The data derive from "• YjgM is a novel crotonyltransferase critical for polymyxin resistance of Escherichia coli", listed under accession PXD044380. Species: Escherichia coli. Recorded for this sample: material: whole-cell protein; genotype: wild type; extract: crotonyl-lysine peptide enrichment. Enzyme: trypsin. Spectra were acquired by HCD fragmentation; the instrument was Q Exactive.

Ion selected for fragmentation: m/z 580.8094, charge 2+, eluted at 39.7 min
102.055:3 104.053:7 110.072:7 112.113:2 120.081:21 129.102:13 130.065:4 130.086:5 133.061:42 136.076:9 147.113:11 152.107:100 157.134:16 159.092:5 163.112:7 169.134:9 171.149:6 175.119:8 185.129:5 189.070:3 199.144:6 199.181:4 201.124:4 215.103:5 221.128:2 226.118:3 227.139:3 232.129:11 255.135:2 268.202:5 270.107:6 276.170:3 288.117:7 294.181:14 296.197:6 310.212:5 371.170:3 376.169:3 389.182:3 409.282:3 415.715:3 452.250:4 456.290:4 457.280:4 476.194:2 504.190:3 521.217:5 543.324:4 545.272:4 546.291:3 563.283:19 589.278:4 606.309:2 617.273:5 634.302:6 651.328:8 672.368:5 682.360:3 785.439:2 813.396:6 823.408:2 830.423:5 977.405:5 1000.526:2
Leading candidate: MGANFLK[Crotonyl]VVN [90%]
PTMs: crotonylation on K7
Chemical formula: C53H85N13O14S
Precursor mass error: -1.5 ppm
Share of listed intensity explained: 27%
Backbone bonds with an ion: 6 of 9
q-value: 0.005
Source protein: Elongation factor G (fusA, P0A6N0)
Location: 147-156
Peaks accounted for: 104.053 [imm. M], 120.081 [imm. F], 133.061 [y1+], 189.070 [b2+], 215.103 [y2-NH3+], 232.129 [y2+], 409.282 [LK[Crotonyl]V internal], 415.715 [b7++], 457.280 [FLK[Crotonyl] internal], 504.190 [b5-NH3+], 521.217 [b5+], 606.309 [a6+], 617.273 [b6-NH3+], 634.302 [b6+], 813.396 [b7-NH3+], 830.423 [b7+]